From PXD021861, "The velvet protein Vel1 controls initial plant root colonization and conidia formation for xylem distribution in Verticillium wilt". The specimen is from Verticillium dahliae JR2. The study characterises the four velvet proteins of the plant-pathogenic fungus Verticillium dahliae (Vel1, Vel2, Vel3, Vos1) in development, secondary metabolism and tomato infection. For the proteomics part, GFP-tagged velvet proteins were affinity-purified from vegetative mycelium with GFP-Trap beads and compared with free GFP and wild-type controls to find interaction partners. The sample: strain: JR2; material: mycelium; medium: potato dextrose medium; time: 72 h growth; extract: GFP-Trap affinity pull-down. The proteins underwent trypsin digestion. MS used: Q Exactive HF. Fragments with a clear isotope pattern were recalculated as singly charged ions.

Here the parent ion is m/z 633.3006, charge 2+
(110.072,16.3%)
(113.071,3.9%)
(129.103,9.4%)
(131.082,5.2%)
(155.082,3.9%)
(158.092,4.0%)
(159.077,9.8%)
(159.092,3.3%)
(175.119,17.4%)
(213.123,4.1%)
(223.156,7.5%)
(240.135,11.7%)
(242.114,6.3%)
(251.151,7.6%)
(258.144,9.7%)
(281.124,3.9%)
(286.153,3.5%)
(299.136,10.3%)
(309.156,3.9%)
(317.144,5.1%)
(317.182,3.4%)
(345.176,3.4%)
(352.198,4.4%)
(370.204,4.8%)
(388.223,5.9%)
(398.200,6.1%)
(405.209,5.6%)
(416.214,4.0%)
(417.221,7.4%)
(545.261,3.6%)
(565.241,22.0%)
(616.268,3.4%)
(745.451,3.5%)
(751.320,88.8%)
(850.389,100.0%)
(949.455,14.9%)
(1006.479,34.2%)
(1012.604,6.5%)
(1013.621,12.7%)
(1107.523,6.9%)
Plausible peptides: {"ASTGVVWC[+57.0215]TER": "99%"}
Modified residues: carbamidomethylation on C8; Elemental formula: C53H84N16O18S; Monoisotopic mass: 1264.5870 Da; Precursor error: -0.3 ppm; Share of listed intensity explained: 77%; Cleavages seen: 8 of 10; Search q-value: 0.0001; Precursor neutral mass: 1264.587 Da
Fragment assignments: y6 at 850.389, y5 at 751.320, y8 at 1006.479, y4 at 565.241, y1 at 175.119, y7 at 949.455, TGV-H2O internal at 240.135, b4-H2O at 299.136, b2 at 159.077, TGV internal at 258.144, y9 at 1107.523, b3-H2O at 242.114, b5-H2O at 398.200, y3 at 405.209, a2 at 131.082, b4 at 317.144, b5 at 416.214, y1-NH3 at 158.092, y9-H2O^2 at 545.261, y2-H2O at 286.153, STGV internal at 345.176, imm. W at 159.092